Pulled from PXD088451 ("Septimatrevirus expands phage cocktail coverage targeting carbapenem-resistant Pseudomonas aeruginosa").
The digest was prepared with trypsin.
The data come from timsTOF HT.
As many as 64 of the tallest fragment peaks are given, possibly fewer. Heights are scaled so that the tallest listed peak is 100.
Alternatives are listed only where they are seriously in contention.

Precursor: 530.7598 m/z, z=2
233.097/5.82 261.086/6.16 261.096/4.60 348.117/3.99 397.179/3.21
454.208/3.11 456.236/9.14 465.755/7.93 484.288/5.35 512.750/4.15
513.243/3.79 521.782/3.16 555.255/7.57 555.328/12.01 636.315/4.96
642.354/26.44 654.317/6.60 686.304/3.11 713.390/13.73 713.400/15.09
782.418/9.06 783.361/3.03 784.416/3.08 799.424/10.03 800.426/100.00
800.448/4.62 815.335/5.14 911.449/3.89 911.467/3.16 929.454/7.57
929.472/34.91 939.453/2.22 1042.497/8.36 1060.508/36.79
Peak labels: 484.29 (y4); 555.33 (y5); 642.35 (y6); 713.39 (y7); 800.43 (y8); 929.47 (y9); 261.09 (b2); 348.12 (b3); 815.34 (b8); 782.42 (y8-18); 911.47 (y9-18); 456.24 (y9-18^2); 233.10 (a2); 1060.51 (p)
Leading candidate: MESASAHTVK
Match confidence: secure, 99%
Not ruled out: none
Mods: none; Chemical formula: C43H73N13O16S; Theoretical neutral mass: 1059.5019 Da; Precursor mass error: +3.0 ppm; Share of listed intensity explained: 71%; Precursor neutral mass: 1059.505 Da; Order not shown by the fragments: H7-T8, V9-K10